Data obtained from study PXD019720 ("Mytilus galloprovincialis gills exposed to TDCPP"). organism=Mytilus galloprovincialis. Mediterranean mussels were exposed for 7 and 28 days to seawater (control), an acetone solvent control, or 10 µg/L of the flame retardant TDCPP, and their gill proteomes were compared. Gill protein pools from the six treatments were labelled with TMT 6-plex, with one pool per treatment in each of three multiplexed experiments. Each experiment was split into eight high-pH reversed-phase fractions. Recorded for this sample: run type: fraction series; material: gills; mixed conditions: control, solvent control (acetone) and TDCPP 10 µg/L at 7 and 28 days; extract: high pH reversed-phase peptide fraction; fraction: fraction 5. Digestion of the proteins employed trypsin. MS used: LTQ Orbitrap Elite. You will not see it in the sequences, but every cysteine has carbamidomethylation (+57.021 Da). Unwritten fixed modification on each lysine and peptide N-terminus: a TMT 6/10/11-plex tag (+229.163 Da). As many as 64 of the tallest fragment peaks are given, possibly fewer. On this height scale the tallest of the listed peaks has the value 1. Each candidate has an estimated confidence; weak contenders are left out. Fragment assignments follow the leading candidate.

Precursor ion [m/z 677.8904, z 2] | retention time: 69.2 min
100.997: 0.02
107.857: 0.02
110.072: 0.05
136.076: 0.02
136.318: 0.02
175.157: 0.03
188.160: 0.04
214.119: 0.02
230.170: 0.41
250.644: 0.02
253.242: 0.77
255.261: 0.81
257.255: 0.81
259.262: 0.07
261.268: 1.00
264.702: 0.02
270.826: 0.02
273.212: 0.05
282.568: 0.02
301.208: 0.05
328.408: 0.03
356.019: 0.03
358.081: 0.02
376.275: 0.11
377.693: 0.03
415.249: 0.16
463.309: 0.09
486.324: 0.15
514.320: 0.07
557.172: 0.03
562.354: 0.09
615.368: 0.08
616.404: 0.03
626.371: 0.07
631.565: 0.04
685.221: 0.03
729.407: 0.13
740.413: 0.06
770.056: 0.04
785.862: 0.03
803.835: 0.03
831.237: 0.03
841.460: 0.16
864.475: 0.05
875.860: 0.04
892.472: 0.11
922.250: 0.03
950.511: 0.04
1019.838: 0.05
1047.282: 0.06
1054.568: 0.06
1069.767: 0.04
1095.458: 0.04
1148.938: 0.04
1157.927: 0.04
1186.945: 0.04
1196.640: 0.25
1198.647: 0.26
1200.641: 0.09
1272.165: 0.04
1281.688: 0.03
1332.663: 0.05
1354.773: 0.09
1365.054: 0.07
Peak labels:
230.170 cleaved tag
415.249 b2
841.460 y5
486.324 a3
729.407 b5
376.275 y1
892.472 b6
1354.773 precursor
463.309 y2
615.368 b4
626.371 y3
514.320 b3
740.413 y4
1054.568 y7
864.475 a6
301.208 b1
273.212 a1
136.076 Y immonium
Hits:
1) ANVTNYSK: 0.99
Mods: only the fixed ones
Calculated mass: 1353.7658 Da
Precursor error: +0.3 ppm
Taxon: Mytilus galloprovincialis
Precursor neutral mass: 1353.766 Da
Residues the ladder does not order: none